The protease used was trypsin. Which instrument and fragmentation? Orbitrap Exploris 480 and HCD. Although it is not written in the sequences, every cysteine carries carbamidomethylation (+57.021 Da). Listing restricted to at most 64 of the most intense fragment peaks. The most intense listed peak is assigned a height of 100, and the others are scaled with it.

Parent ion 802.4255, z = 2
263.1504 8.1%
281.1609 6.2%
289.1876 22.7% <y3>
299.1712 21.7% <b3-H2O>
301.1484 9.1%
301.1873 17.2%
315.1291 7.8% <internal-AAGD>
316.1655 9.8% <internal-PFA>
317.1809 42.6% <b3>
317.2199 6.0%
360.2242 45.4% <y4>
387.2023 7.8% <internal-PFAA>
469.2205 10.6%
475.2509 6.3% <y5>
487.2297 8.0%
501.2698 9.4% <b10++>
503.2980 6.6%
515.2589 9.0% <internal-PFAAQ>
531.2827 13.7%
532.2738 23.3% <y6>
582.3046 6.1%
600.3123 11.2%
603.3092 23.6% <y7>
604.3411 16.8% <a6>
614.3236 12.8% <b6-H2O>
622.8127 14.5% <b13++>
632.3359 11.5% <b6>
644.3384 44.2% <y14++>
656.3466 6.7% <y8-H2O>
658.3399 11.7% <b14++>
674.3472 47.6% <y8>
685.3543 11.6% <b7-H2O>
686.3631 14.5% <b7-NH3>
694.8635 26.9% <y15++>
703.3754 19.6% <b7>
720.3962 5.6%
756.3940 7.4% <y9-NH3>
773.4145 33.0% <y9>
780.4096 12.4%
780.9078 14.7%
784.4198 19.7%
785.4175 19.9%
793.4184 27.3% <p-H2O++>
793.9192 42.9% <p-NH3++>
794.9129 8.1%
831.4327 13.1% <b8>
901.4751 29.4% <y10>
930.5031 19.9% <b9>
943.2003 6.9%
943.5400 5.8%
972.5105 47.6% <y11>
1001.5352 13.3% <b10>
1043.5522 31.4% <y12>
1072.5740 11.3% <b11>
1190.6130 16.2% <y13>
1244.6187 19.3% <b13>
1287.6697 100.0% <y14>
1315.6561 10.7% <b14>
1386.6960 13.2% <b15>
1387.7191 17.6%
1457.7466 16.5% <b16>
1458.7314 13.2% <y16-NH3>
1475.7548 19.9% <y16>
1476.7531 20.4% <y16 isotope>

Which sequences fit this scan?
KSTPFAAQVAAGDAAAK
Assignment confidence: 0.99

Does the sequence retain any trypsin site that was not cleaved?
1 found, after K1.

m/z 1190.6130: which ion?
The peak at m/z 1190.6130 is the ion y13, which here means the last 13 residues (FAAQVAAGDAAAK), charge 1+.

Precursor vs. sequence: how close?
Theoretical m/z 802.4256; mass error -0.1 ppm.